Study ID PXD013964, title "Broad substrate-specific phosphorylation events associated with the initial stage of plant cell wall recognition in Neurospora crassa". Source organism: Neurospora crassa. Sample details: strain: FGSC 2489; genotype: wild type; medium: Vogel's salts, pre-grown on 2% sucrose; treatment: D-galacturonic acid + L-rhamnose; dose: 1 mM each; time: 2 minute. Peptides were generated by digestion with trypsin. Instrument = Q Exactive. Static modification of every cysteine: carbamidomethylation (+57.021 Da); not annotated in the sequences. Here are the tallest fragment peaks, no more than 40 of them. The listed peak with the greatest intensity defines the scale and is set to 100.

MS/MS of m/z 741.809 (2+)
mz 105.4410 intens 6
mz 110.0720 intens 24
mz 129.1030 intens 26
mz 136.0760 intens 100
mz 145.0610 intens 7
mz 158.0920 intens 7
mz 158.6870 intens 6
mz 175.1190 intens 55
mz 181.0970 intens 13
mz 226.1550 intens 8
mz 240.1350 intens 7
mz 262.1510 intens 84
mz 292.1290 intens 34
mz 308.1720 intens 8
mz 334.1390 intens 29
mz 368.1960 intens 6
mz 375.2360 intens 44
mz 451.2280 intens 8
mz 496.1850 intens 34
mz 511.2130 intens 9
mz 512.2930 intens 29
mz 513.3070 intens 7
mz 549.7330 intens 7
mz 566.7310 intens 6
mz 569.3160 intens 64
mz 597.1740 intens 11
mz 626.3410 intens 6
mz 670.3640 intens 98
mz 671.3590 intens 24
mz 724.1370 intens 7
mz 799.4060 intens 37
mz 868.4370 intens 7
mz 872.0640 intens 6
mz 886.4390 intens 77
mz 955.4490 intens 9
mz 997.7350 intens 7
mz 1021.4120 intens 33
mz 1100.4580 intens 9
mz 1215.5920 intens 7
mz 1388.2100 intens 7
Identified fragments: 175.1190 (y1), 226.1550 (b2), 158.0920 (y1-NH3)
ID: KPGCCSTCEEVR
Posterior probability: 60%